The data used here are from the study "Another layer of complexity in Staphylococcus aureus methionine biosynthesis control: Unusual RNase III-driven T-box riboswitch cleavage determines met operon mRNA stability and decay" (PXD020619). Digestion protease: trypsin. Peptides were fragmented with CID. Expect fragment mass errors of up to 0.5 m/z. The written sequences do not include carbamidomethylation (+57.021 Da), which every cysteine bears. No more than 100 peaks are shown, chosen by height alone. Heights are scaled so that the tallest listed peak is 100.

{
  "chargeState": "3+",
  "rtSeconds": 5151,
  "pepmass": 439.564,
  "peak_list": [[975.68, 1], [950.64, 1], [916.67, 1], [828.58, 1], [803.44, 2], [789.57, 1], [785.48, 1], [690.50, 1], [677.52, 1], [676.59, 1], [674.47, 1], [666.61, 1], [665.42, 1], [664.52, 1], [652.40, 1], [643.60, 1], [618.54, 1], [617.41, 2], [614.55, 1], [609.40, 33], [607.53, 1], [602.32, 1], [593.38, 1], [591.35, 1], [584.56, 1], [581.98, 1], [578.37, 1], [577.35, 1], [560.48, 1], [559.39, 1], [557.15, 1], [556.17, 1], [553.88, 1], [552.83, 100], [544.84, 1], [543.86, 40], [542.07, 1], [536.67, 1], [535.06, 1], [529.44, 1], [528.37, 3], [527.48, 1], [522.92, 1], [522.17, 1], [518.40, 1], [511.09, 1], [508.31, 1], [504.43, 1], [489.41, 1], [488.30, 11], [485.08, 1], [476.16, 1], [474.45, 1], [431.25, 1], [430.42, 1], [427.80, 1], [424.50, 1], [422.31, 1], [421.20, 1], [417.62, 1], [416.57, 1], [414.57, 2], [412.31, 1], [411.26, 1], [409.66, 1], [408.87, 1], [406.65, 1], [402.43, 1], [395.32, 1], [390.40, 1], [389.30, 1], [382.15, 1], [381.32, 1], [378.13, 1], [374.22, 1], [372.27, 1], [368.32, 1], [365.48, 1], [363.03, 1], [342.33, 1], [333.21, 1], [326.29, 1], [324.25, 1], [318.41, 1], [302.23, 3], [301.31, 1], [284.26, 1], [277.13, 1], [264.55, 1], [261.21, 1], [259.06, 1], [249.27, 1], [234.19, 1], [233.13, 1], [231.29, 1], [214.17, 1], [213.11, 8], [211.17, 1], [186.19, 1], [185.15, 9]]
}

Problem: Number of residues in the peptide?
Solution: Residue count: 10.

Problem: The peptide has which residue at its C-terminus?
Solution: That is lysine (K).

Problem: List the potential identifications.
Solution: VLEFYHPEFK(+8)
How sure: very high

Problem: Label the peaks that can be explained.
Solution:
m/z 185.15: a2+
m/z 213.11: b2+
m/z 302.23: y2+
m/z 488.30: y7++
m/z 528.37: y4+
m/z 529.44: y4+ iso1
m/z 543.86: y8-H2O++
m/z 552.83: y8++
m/z 609.40: y9++

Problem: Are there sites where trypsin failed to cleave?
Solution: None.